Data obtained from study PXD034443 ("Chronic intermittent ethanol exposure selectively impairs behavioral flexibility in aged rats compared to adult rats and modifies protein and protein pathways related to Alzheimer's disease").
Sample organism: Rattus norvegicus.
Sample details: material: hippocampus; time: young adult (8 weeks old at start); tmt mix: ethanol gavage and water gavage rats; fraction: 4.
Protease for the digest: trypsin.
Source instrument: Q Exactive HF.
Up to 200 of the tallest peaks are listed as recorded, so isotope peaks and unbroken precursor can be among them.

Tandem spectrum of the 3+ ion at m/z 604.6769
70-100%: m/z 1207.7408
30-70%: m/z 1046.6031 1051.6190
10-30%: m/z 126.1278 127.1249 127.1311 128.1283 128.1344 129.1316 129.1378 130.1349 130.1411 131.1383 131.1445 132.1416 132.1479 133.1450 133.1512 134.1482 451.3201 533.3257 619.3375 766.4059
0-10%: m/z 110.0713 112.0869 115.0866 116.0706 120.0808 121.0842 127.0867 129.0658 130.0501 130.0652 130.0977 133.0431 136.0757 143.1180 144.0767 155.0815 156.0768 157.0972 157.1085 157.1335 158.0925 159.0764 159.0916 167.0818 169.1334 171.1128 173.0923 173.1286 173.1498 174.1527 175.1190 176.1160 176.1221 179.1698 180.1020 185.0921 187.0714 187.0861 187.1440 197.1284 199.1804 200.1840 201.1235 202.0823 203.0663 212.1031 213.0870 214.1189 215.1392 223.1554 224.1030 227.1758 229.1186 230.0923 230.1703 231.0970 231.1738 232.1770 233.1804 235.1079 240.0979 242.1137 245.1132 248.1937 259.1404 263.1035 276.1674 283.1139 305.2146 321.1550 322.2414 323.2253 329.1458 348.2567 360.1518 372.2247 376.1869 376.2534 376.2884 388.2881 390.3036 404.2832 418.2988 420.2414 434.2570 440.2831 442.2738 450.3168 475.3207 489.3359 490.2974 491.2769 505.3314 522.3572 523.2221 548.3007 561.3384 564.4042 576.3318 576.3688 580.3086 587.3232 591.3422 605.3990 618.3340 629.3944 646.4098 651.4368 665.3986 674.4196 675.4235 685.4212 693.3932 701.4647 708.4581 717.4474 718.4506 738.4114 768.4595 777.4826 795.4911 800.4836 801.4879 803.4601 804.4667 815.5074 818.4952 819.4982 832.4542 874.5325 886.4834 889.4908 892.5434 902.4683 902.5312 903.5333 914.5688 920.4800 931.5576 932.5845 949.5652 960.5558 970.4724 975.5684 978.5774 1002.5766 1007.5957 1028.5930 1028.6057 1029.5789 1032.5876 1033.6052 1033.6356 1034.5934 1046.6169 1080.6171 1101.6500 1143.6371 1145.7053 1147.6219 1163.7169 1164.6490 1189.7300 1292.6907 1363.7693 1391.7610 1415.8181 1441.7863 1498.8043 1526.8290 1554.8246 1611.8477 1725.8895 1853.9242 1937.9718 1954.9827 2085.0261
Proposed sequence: [+304.2071]-EGGAFPGPSGSLK[+304.2071] (confident)
PTMs: a TMTpro tag on the N-terminus and a TMTpro tag on K13
Formula: C69[13C]14H132N16[15N]4O24
Precursor error: +0.8 ppm
Explained intensity: 46%
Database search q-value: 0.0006
Order not fixed by the main ion series: none
What each peak is: reporter ion at 127.1249 | reporter ion at 128.1344 | reporter ion at 126.1278 | reporter ion at 127.1311 | reporter ion at 128.1283 | reporter ion at 129.1316 | reporter ion at 129.1378 | reporter ion at 130.1349 | reporter ion at 133.1450 | reporter ion at 131.1383 | reporter ion at 132.1479 | reporter ion at 130.1411 | y1 at 451.3201 | reporter ion at 131.1445 | reporter ion at 134.1482 | reporter ion at 132.1416 | reporter ion at 133.1512 | b5 at 766.4059 | b4 at 619.3375 | immonium F at 120.0808 | y2 at 564.4042 | intact tag at 305.2146 | a5 at 738.4114 | y4 at 708.4581 | y6 at 892.5434 | y5 at 795.4911 | y8 at 1046.6169 | a4 at 591.3422 | y7 at 949.5652 | b7 at 920.4800 | y3 at 651.4368 | b3 at 548.3007 | b1 at 434.2570 | y6-H2O at 874.5325 | b2 at 491.2769 | y8-H2O at 1028.6057 | y5-H2O at 777.4826 | y7-H2O at 931.5576 | b7-H2O at 902.4683 | immonium F M+1 at 121.0842